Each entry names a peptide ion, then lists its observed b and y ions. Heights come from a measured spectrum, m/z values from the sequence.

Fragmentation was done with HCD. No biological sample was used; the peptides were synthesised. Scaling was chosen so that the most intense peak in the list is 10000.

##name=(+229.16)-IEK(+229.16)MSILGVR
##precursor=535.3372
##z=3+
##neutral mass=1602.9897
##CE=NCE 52
# mass,Abundance,label
175.119,10000,y1
274.187,500,y2
331.209,1300,y3
343.254,2700,b1
415.281,3301,b3 2+
444.293,2200,y4
472.297,2500,b2
480.801,2200,b4 2+
524.317,4099,b5 2+
557.377,700,y5
566.857,1700,y8 2+
580.859,600,b6 2+
644.409,1000,y6
775.449,700,y7
960.595,100,b4

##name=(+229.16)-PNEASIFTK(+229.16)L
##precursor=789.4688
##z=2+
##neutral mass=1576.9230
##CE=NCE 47
# mass,Abundance,label
327.223,400,b1
441.266,4800,b2
489.360,3701,y2
570.308,9302,b3
590.407,3201,y3
641.346,6899,b4
728.378,10000,b5
737.476,3401,y4
841.462,2700,b6
850.560,700,y5
937.592,700,y6
988.530,1200,b7
1008.629,400,y7
1089.578,500,b8

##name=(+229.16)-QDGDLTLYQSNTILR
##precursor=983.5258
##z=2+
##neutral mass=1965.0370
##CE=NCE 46
# mass,Abundance,label
175.119,9902,y1
288.203,1700,y2
358.229,4399,b1
401.287,1600,y3
473.256,5801,b2
502.335,800,y4
530.277,1100,b3
616.378,400,y5
645.304,10000,b4
703.410,500,y6
758.388,2500,b5
859.436,2700,b6
972.520,1200,b7
994.532,200,y8
1107.616,300,y9
1135.583,200,b8
1321.747,200,y11

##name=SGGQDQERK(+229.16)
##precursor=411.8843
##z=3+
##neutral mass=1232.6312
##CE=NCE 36
# mass,Abundance,label
145.061,4399,b2
202.082,500,b3
266.692,1899,y2 2+
331.213,1100,y3 2+
376.276,3401,y1
395.243,7100,y4 2+
452.756,6299,y5 2+
516.785,2300,y6 2+
545.296,6699,y7 2+
573.807,10000,y8 2+

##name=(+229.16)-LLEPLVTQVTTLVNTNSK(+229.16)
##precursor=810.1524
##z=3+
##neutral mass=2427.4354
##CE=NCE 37
# mass,Abundance,label
343.254,900,b1
376.276,3000,y1
456.338,1100,b2
463.308,2700,y2
577.351,2900,y3
585.381,7598,b3
678.398,3401,y4
682.434,1200,b4
792.441,8398,y5
795.518,10000,b5
891.510,6001,y6
894.586,9502,b6
995.634,3101,b7
1004.594,1400,y7
1105.641,1801,y8
1123.692,2900,b8
1206.689,1700,y9
1222.761,1300,b9
1305.758,400,y10

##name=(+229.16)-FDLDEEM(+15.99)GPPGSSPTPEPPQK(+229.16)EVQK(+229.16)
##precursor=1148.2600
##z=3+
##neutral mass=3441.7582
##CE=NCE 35
# mass,Abundance,label
376.276,1700,y1
377.239,600,b1
492.266,2700,b2
504.334,1000,y2
545.355,200,y5 2+
603.403,900,y3
605.350,900,b3
609.385,300,y6 2+
657.911,1300,y7 2+
706.437,10000,y8 2+
720.377,4099,b4
732.445,700,y4
770.959,200,y9 2+
819.485,2600,y10 2+
849.419,2200,b5
870.009,200,y11 2+
918.535,1100,y12 2+
962.051,400,y13 2+
978.462,3401,b6
1005.567,100,y14 2+
1082.604,300,y16 2+
1089.703,700,y5
1125.497,1000,b7
1131.131,800,y17 2+
1159.641,400,y18 2+
1182.519,2000,b8
1217.762,400,y6
1279.571,200,b9
1314.815,1500,y7
1411.867,4399,y8
1433.646,200,b11
1520.678,200,b12
1540.910,300,y9
1607.710,200,b13
1637.963,1300,y10
1739.010,200,y11
1836.063,400,y12
1923.095,100,y13